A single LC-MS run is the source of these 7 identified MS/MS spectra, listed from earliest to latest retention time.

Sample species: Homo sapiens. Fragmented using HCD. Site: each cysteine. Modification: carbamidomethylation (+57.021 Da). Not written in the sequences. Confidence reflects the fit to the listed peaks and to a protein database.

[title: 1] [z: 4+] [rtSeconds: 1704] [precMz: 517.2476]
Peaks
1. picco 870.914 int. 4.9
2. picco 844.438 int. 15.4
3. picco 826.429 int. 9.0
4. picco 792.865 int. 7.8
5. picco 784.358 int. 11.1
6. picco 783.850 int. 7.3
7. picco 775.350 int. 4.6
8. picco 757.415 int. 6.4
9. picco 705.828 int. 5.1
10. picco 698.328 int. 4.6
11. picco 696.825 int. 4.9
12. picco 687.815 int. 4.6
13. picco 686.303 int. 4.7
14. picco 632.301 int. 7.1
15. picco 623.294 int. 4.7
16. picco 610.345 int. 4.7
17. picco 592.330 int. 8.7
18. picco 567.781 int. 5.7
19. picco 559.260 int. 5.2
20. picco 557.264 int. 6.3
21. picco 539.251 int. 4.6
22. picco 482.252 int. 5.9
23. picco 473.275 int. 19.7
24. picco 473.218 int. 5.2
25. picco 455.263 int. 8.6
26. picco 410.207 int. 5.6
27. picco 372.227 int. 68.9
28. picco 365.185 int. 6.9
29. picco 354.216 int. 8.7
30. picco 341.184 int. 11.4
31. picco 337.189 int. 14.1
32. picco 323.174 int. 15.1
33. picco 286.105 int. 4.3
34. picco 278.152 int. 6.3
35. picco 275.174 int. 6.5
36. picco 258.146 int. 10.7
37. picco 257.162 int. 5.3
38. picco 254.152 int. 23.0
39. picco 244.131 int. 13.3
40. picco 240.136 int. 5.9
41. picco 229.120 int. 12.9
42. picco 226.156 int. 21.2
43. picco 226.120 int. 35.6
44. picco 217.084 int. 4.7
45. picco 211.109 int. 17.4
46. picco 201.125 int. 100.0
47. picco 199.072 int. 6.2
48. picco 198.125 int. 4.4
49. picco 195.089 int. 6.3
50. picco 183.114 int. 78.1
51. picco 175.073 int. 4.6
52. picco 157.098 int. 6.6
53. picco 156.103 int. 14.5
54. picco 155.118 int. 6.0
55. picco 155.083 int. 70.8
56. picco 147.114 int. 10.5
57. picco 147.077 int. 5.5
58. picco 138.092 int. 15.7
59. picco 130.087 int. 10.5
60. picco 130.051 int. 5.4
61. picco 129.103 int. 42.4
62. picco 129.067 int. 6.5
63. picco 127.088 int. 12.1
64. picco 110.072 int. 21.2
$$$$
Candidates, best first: {"EVPGVSSEENGHSFHTPQK": "99%"}
Annotated peaks: y1 (147.114), y2 (275.174), y2^2 (138.092), y3 (372.227), y4 (473.275), y7 (844.438), y12^2 (705.828), y14^2 (792.865), y16^2 (870.914), b2 (229.120), y1-H2O (129.103), y1-NH3 (130.087), y2-H2O (257.162), y2-NH3 (258.146), y3-H2O (354.216), y4-H2O (455.263), y5-H2O (592.330), y7-H2O (826.429), y8-H2O^2 (482.252), y10-H2O^2 (567.781), y11-H2O^2 (632.301), y12-H2O^2 (696.825), y14-H2O^2 (783.850), b2-H2O (211.109), b4-H2O (365.185), a2 (201.125), PG-CO internal (127.088), SS-CO internal (147.077), PG internal (155.083), GV internal (157.098), SS internal (175.073), GH internal (195.089), PQ-CO internal (198.125), SE-H2O internal (199.072), SE internal (217.084), PQ internal (226.120), GVS internal (244.131), VPG internal (254.152), PGVS internal (341.184), SFHT internal (473.218), PGVSSE internal (557.264), H immonium (110.072), y14-H2O^2 13C (784.358)

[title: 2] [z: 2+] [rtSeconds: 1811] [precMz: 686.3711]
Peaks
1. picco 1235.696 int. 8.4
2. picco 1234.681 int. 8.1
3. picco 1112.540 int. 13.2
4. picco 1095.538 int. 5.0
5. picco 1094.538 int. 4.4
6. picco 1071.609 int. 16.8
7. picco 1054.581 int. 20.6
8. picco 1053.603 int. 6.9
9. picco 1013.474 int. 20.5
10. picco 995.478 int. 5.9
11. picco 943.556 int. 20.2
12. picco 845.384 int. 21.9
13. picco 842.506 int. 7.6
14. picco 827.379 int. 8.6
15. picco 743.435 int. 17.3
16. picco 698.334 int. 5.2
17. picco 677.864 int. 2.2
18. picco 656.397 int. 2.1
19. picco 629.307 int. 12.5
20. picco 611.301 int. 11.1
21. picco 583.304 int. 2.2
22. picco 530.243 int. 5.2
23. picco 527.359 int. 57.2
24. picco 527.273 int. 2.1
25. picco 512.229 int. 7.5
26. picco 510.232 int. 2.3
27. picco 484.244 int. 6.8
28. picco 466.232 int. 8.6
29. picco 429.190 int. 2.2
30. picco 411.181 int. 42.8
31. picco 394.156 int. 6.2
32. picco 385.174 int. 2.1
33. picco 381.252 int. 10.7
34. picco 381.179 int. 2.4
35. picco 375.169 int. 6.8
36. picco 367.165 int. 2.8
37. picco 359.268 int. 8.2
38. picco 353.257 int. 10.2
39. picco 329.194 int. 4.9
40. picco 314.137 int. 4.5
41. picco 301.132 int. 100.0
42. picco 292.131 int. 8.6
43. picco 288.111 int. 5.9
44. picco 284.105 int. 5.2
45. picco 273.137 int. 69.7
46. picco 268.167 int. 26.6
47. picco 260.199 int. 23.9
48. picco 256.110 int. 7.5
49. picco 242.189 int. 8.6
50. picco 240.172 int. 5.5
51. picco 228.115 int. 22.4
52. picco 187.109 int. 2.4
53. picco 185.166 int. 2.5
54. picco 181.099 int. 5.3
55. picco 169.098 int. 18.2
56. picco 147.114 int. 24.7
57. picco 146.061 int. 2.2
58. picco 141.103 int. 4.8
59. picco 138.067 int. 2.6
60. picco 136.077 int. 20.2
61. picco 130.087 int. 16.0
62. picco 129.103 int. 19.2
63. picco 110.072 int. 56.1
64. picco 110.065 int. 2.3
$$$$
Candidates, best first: {"HYQTVSEPAVIK": "99%"}
Annotated peaks: y1 (147.114), y2 (260.199), y3 (359.268), y5 (527.359), y6 (656.397), y7 (743.435), y8 (842.506), y9 (943.556), y10 (1071.609), y11 (1234.681), b2 (301.132), b3 (429.190), b4 (530.243), b5 (629.307), b7 (845.384), b9 (1013.474), b10 (1112.540), y1-H2O (129.103), y1-NH3 (130.087), y2-H2O (242.189), y10-H2O (1053.603), y10-NH3 (1054.581), b3-H2O (411.181), b4-H2O (512.229), b5-H2O (611.301), b6-H2O (698.334), b7-H2O (827.379), b9-H2O (995.478), b10-H2O (1094.538), a2 (273.137), prec-NH3^2 (677.864), PA-CO internal (141.103), PA internal (169.098), VS internal (187.109), PAV internal (268.167), YQ internal (292.131), SEP internal (314.137), PAVI internal (381.252), SEPA internal (385.174), H immonium (110.072), Y immonium (136.077), b10-H2O 13C (1095.538)

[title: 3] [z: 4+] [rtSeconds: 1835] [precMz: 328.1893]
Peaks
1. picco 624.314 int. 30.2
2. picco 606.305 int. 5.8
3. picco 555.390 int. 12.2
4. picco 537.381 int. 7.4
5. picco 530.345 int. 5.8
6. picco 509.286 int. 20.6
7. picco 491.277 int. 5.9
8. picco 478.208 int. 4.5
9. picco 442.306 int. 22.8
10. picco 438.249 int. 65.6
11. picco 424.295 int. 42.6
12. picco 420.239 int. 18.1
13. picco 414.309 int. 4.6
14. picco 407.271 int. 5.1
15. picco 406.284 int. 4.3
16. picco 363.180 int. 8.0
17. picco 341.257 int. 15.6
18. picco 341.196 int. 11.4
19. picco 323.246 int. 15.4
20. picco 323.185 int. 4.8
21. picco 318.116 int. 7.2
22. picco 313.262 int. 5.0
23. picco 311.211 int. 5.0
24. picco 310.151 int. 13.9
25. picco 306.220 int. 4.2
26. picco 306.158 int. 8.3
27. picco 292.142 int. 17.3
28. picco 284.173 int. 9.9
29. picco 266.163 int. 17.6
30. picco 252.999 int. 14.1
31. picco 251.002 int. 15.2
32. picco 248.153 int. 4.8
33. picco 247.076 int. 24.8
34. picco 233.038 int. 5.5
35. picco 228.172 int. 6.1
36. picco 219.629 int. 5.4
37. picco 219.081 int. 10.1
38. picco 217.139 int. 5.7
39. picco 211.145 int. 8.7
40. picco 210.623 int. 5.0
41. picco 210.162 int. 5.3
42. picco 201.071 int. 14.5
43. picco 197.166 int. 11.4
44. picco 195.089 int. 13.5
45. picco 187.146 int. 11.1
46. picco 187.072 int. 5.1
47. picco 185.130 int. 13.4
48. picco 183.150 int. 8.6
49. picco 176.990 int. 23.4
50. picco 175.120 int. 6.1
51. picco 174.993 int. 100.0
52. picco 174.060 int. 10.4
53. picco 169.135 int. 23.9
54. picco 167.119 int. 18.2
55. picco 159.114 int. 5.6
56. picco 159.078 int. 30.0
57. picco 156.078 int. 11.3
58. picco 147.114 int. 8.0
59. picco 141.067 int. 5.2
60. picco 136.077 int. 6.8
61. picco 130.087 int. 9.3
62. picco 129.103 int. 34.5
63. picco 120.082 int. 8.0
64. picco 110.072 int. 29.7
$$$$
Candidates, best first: {"KVITLMDAPGHK": "99%"}
Annotated peaks: y1 (147.114), y2 (284.173), y3 (341.196), y4 (438.249), y4^2 (219.629), y5 (509.286), y6 (624.314), b2 (228.172), b3 (341.257), b4 (442.306), b5 (555.390), y1-H2O (129.103), y1-NH3 (130.087), y2-H2O (266.163), y3-H2O (323.185), y4-H2O (420.239), y6-H2O (606.305), b2-H2O (210.162), b2-NH3 (211.145), b3-H2O (323.246), b4-H2O (424.295), b5-H2O (537.381), a3 (313.262), a4 (414.309), PGH internal (292.142), MDA internal (318.116), APGH internal (363.180), H immonium (110.072)

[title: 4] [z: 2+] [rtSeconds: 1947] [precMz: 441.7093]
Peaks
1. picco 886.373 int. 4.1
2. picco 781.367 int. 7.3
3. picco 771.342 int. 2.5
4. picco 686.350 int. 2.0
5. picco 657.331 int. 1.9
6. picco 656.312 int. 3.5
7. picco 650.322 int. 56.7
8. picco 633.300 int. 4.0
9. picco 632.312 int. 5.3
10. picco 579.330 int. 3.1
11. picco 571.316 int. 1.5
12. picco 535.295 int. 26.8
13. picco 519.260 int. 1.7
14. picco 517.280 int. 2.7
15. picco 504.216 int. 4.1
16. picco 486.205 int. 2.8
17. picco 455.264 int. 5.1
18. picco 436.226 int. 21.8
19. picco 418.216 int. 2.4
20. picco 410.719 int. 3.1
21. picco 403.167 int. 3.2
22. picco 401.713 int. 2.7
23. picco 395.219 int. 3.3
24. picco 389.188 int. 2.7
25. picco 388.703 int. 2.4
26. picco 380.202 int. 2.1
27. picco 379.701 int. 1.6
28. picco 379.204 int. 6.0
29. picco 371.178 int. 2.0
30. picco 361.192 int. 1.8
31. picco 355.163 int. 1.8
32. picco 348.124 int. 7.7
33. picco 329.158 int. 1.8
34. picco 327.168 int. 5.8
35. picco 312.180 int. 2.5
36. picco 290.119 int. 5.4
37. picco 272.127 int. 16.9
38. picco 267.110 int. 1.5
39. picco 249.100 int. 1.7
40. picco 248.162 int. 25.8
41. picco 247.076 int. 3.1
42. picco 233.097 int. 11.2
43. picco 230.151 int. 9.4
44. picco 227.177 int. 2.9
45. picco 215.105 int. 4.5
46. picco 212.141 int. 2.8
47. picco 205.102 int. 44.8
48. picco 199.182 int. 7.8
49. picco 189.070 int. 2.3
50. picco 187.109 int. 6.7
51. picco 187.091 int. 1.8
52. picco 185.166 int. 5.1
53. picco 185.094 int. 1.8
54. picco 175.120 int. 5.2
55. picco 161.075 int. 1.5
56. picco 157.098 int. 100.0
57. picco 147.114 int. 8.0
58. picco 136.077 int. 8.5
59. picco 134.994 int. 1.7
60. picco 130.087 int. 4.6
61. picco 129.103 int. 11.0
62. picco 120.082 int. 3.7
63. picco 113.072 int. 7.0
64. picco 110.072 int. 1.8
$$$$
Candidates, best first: {"TMDVGMTK": "99%"}
Annotated peaks: y1 (147.114), y2 (248.162), y3 (379.204), y4 (436.226), y5 (535.295), y6 (650.322), y7 (781.367), b2 (233.097), b3 (348.124), b5 (504.216), y1-H2O (129.103), y1-NH3 (130.087), y2-H2O (230.151), y3-H2O (361.192), y4-H2O (418.216), y5-H2O (517.280), y6-H2O (632.312), y6-NH3 (633.300), b5-H2O (486.205), a2 (205.102), VG internal (157.098), GM-CO internal (161.075), DV-CO internal (187.109), GM internal (189.070), DV internal (215.105), MD internal (247.076), DVG internal (272.127), GMT internal (290.119), VGMT internal (389.188), MDVG internal (403.167)

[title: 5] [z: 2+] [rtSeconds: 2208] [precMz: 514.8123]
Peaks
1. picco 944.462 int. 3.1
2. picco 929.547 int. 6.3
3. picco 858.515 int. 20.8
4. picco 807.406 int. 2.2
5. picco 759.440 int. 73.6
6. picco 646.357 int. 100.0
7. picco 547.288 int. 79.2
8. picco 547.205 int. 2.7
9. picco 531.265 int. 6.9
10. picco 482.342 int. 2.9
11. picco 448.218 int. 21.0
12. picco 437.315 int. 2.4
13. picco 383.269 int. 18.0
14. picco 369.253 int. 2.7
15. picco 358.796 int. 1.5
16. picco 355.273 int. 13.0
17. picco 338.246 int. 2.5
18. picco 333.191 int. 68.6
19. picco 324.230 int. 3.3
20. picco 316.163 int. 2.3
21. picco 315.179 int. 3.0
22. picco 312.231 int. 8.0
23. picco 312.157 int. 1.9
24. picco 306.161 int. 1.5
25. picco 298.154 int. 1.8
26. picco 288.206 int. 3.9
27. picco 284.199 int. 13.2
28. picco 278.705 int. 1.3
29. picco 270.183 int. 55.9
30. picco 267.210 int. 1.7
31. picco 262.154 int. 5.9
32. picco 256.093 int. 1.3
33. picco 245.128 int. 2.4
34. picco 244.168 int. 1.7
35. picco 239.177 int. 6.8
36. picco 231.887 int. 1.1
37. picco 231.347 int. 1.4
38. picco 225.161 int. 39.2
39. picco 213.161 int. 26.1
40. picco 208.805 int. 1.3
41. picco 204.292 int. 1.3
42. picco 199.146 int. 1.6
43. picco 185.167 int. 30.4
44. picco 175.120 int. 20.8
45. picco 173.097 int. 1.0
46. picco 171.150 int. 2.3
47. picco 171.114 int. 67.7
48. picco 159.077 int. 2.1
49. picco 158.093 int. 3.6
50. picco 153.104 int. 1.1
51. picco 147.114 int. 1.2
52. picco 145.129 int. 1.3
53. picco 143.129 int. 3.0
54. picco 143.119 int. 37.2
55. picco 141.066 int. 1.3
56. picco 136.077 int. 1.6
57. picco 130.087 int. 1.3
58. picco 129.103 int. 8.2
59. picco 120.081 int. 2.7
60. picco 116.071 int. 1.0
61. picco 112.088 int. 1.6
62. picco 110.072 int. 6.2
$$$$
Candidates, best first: {"VAVLVVDASR": "99%"}
Annotated peaks: y1 (175.120), y2 (262.154), y3 (333.191), y4 (448.218), y5 (547.288), y6 (646.357), y7 (759.440), y8 (858.515), y9 (929.547), b2 (171.114), b3 (270.183), b4 (383.269), b5 (482.342), y1-NH3 (158.093), y2-NH3 (245.128), y3-H2O (315.179), y3-NH3 (316.163), b2-H2O (153.104), a2 (143.119), a4 (355.273), AS-H2O internal (141.066), AS internal (159.077), VV-CO internal (171.150), VL-CO internal (185.167), VV internal (199.146), VL internal (213.161), AVL internal (284.199), VLV internal (312.231), R-NH3 immonium (112.088)

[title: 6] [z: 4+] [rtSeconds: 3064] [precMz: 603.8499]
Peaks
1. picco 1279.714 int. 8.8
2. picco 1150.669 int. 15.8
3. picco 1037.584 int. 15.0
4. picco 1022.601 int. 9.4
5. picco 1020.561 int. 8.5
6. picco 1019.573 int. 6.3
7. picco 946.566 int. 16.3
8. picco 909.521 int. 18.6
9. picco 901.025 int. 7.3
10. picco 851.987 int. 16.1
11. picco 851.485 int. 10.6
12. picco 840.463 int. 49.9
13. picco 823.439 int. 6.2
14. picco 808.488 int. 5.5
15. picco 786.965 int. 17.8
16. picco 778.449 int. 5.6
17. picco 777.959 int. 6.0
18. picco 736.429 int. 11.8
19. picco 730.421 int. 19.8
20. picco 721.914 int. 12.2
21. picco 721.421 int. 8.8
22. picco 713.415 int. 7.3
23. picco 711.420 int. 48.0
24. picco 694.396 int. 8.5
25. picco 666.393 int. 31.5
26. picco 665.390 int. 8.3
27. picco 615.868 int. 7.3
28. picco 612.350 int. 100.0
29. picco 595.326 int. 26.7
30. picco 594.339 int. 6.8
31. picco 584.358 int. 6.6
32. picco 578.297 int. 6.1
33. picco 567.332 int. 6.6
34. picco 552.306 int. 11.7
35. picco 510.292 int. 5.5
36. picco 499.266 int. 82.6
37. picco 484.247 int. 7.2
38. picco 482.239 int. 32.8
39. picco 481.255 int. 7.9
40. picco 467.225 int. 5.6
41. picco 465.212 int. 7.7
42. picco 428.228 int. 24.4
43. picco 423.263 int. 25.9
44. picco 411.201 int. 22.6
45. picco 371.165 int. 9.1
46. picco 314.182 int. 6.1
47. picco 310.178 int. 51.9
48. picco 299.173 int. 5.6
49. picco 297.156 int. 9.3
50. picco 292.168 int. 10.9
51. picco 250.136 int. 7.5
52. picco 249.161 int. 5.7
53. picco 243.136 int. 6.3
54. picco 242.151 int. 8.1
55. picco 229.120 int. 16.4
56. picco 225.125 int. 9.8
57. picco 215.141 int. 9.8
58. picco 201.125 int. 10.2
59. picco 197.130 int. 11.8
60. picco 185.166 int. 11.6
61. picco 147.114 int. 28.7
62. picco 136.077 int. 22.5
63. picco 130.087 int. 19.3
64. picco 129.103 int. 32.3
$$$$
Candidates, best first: {"KGQNALVELQTQRPIALELYK": "99%"}
Annotated peaks: y1 (147.114), y2 (310.178), y3 (423.263), y4 (552.306), y5 (665.390), y6 (736.429), y8 (946.566), y10^2 (615.868), y11^2 (666.393), y12^2 (730.421), y13^2 (786.965), y14^2 (851.485), y15^2 (901.025), b3 (314.182), b4 (428.228), b5 (499.266), b5^2 (250.136), b6 (612.350), b7 (711.420), b8 (840.463), y1-H2O (129.103), y1-NH3 (130.087), y2-H2O (292.168), y12-H2O^2 (721.421), y12-NH3^2 (721.914), y13-H2O^2 (777.959), y13-NH3^2 (778.449), b3-NH3 (297.156), b4-NH3 (411.201), b5-H2O (481.255), b5-NH3 (482.239), b6-H2O (594.339), b6-NH3 (595.326), b7-NH3 (694.396), b8-NH3 (823.439), a6 (584.358), VE-CO internal (201.125), EL-CO internal (215.141), EL-H2O internal (225.125), VE internal (229.120), LQ internal (242.151), EL internal (243.136), NAL internal (299.173), Y immonium (136.077), y14^2 13C (851.987)

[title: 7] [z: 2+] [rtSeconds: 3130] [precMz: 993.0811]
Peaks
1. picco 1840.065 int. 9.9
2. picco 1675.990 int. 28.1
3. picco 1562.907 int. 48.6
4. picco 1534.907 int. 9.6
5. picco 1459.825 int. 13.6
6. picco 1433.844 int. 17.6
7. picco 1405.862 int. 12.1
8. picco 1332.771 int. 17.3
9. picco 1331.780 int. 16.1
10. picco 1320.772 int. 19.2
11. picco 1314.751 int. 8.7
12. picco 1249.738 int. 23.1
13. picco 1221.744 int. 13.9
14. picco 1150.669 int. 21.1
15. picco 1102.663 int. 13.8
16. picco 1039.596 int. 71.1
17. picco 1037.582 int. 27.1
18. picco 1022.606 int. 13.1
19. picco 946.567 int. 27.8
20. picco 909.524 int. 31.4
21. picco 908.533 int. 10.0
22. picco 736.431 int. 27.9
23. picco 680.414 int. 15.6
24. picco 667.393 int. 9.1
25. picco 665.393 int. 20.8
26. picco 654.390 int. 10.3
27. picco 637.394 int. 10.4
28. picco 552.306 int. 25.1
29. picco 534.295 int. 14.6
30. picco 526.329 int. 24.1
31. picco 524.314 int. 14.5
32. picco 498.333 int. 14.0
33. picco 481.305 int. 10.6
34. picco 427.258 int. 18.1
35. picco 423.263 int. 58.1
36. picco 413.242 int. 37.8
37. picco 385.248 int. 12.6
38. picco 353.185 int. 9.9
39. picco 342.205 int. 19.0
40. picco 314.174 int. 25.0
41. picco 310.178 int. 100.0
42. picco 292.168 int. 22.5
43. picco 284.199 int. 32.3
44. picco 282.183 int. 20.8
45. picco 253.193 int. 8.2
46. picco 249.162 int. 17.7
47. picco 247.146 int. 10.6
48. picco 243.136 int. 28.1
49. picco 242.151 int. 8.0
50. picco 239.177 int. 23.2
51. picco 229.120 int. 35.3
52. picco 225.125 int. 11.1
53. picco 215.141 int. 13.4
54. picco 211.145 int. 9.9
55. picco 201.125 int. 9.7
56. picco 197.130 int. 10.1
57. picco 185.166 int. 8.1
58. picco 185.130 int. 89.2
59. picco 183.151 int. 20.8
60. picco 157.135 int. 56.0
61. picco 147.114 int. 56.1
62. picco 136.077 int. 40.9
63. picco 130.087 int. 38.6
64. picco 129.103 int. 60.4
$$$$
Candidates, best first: {"ALVELQTQRPIALELYK": "99%"}
Annotated peaks: y1 (147.114), y2 (310.178), y3 (423.263), y4 (552.306), y5 (665.393), y6 (736.431), y8 (946.567), y9 (1102.663), y11 (1331.780), y12 (1459.825), b2 (185.130), b3 (284.199), b4 (413.242), b5 (526.329), b6 (654.390), b9 (1039.596), b11 (1249.738), b12 (1320.772), b13 (1433.844), b14 (1562.907), b15 (1675.990), y1-H2O (129.103), y1-NH3 (130.087), y2-H2O (292.168), y4-H2O (534.295), y11-NH3 (1314.751), a2 (157.135), a4 (385.248), a5 (498.333), a11 (1221.744), a13 (1405.862), a14 (1534.907), PI-CO internal (183.151), VE-CO internal (201.125), PI internal (211.145), EL-CO internal (215.141), EL-H2O internal (225.125), VE internal (229.120), LQ internal (242.151), EL internal (243.136), PIA internal (282.183), ALE internal (314.174), LVE internal (342.205), IALE internal (427.258), PIALE internal (524.314), PIALEL internal (637.394), Y immonium (136.077)